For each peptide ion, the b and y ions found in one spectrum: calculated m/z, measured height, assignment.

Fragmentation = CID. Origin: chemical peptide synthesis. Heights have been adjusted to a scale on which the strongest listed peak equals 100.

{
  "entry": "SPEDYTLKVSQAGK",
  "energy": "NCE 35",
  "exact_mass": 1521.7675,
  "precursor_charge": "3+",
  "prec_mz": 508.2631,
  "Mz": [147.113, 185.092, 202.119, 204.134, 275.171, 295.169, 314.135, 359.216, 403.230, 415.758, 429.162, 466.282, 467.729, 490.262, 517.264, 547.814, 589.330, 592.225, 605.327, 624.809, 669.849, 688.838, 693.273, 717.425, 718.375, 806.357, 830.509, 931.557, 934.452, 1033.520, 1094.620, 1209.647],
  "I": [1, 9, 1, 1, 2, 2, 3, 8, 3, 4, 9, 11, 2, 93, 1, 21, 22, 3, 34, 1, 100, 3, 2, 12, 46, 3, 2, 1, 1, 1, 1, 1],
  "assignment": ["y1", "b2", "y4^2+", "y2", "y3", "y6^2+", "b3", "y7^2+", "y4", "y8^2+", "b4", "y9^2+", "b8^2+", "y5", "b9^2+", "y10^2+", "y6", "b5", "y11^2+", "b11^2+", "y12^2+", "b13^2+", "b6", "y7", "y13^2+", "b7", "y8", "y9", "b8", "b9", "y10", "y11"]
}

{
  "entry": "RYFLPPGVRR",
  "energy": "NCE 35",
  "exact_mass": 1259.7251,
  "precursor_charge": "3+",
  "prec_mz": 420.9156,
  "Mz": [166.114, 175.119, 234.124, 244.159, 290.666, 292.685, 320.172, 331.220, 339.192, 341.211, 397.753, 430.288, 465.763, 467.240, 471.288, 487.310, 543.814, 552.819, 580.324, 584.363, 677.377, 681.415, 774.430, 794.500, 831.451, 930.520, 941.568],
  "I": [2, 32, 1, 4, 1, 15, 5, 7, 5, 54, 9, 3, 4, 34, 18, 19, 17, 60, 100, 42, 4, 9, 1, 1, 2, 2, 1],
  "assignment": ["y2^2+", "y1", "b3^2+", "y4^2+", "b4^2+", "y5^2+", "b2", "y2", "b5^2+", "y6^2+", "y7^2+", "y3", "b8^2+", "b3", "y8^2+", "y4", "b9^2+", "y9^2+", "b4", "y5", "b5", "y6", "b6", "y7", "b7", "b8", "y8"]
}

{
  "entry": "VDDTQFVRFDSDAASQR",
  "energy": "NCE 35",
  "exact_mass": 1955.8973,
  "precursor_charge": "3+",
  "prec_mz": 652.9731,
  "Mz": [215.103, 231.127, 266.646, 303.178, 324.159, 330.130, 367.675, 390.210, 425.188, 431.177, 461.247, 481.241, 498.723, 532.284, 554.775, 559.236, 576.773, 612.288, 626.307, 647.311, 655.804, 699.842, 706.304, 713.318, 734.343, 748.836, 763.871, 784.355, 805.373, 814.395, 827.871, 849.370, 871.908, 891.900, 929.422, 961.474, 996.438, 1108.542, 1152.539, 1223.569, 1251.608, 1310.601, 1398.676, 1425.628, 1496.665],
  "I": [5, 1, 1, 2, 1, 5, 2, 23, 1, 7, 35, 11, 2, 26, 4, 10, 50, 16, 36, 5, 1, 78, 9, 27, 35, 31, 35, 27, 22, 30, 5, 7, 100, 4, 42, 4, 8, 1, 1, 1, 1, 1, 1, 1, 1],
  "assignment": ["b2", "y4^2+", "y5^2+", "y2", "y6^2+", "b3", "y7^2+", "y3", "y8^2+", "b4", "y4", "b8^2+", "y9^2+", "y5", "b9^2+", "b5", "y10^2+", "b10^2+", "y11^2+", "y6", "b11^2+", "y12^2+", "b6", "b12^2+", "y7", "b13^2+", "y13^2+", "b14^2+", "b7", "y14^2+", "b15^2+", "y8", "y15^2+", "b16^2+", "y16^2+", "b8", "y9", "b9", "y10", "b10", "y11", "b11", "y12", "b12", "b13"]
}